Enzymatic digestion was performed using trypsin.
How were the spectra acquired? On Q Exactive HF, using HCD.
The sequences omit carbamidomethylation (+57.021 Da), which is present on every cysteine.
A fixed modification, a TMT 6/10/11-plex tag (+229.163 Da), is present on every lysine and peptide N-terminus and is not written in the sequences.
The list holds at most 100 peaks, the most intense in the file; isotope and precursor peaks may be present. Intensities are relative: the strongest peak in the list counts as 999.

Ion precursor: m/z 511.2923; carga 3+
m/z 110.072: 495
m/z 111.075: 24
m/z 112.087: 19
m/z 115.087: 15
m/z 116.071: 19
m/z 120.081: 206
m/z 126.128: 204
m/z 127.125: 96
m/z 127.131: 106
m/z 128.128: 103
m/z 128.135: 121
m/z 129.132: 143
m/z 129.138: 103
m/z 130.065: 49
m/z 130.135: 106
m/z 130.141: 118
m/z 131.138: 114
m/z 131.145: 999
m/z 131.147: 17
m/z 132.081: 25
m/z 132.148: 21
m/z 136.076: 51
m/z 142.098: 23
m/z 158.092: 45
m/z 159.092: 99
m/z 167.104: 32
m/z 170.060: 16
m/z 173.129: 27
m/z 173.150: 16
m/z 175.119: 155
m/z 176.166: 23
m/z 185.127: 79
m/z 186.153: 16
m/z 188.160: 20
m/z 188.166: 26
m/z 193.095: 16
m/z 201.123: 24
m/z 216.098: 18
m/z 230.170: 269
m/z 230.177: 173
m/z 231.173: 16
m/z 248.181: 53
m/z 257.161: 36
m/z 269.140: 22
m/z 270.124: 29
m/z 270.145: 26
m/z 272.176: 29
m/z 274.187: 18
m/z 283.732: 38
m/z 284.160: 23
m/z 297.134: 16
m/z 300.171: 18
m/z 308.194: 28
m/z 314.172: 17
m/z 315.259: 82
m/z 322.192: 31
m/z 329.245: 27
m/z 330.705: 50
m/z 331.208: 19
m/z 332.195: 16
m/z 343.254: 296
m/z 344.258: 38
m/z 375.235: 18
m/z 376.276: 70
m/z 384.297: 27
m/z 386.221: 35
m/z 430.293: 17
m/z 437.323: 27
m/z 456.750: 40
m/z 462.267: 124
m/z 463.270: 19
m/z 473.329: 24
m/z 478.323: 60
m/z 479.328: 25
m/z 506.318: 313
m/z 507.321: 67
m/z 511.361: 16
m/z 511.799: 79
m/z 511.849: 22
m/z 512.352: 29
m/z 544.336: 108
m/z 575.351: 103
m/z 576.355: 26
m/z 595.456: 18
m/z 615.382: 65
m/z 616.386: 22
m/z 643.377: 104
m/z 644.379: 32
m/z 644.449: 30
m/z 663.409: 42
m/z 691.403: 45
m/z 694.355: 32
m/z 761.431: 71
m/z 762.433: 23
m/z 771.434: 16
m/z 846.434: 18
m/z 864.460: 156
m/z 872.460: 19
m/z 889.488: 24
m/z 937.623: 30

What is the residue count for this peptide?
10 residues.

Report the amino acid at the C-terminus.
R, arginine.

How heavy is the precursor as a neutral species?
1530.855 Da = 3 × (m/z − 1.00728).

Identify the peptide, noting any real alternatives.
#1 LYHQWLSTVR (prob. 99%)

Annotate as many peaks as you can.
175.12 y1
274.19 y2
375.24 y3
462.27 y4
575.35 y5
761.43 y6
889.49 y7
343.25 b1
506.32 b2
643.38 b3
322.19 b3++
771.43 b4
386.22 b4++
158.09 y1-NH3
257.16 y2-NH3
872.46 y7-NH3
315.26 a1
478.32 a2
615.38 a3
173.13 internal LS-CO
201.12 internal LS
272.18 internal WL-CO
300.17 internal WL
110.07 H immonium
112.09 R-NH3 immonium
136.08 Y immonium
159.09 W immonium
230.17 whole tag
126.13 reporter ion
127.13 reporter ion
127.13 reporter ion
128.13 reporter ion
128.14 reporter ion
129.13 reporter ion
129.14 reporter ion
130.14 reporter ion
130.14 reporter ion
131.14 reporter ion
131.15 reporter ion
131.15 reporter ion
111.08 H immonium 13C
132.15 reporter ion 13C
231.17 whole tag 13C
344.26 b1 13C
463.27 y4 13C
479.33 a2 13C
507.32 b2 13C
576.36 y5 13C
616.39 a3 13C
644.38 b3 13C
762.43 y6 13C